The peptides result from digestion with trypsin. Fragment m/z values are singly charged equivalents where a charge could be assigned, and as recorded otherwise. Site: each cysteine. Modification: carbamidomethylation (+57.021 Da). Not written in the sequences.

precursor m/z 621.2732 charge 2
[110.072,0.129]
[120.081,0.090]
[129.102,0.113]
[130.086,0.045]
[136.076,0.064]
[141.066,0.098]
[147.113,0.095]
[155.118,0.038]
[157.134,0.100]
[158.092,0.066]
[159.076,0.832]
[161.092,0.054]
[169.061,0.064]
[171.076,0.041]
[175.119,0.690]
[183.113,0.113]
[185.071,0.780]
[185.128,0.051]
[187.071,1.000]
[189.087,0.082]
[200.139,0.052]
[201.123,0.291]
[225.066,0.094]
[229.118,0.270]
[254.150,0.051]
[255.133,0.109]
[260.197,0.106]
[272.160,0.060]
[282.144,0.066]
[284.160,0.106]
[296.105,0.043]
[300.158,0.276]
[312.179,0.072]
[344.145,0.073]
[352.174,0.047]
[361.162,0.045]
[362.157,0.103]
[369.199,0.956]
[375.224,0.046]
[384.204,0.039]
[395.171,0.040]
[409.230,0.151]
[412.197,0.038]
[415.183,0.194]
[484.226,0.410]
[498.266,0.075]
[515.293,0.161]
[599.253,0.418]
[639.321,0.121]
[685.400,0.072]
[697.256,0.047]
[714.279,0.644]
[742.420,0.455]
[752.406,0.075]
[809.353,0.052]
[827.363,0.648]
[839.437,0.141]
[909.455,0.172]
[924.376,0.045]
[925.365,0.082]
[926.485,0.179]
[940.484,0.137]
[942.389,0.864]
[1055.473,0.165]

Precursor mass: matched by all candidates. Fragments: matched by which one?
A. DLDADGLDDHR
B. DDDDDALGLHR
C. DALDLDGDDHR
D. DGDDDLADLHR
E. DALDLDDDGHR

The answer is E.

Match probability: 0.99
Identified fragments:
Imm-H: 110.07
internal AL-CO: 157.13
y1-NH3: 158.09
a2: 159.08
b2-H2O: 169.06
y1: 175.12
internal AL: 185.13
b2: 187.07
internal LD-CO: 201.12
internal LD: 229.12
a3: 272.16
b3-H2O: 282.14
b3: 300.16
y2: 312.18
internal DLD: 344.15
y3-NH3: 352.17
y3: 369.20
b4: 415.18
y4: 484.23
y5: 599.25
y6-NH3: 697.26
y6: 714.28
y7-H2O: 809.35
y7: 827.36
y8-H2O: 924.38
y8-NH3: 925.37
y8: 942.39
y9: 1055.47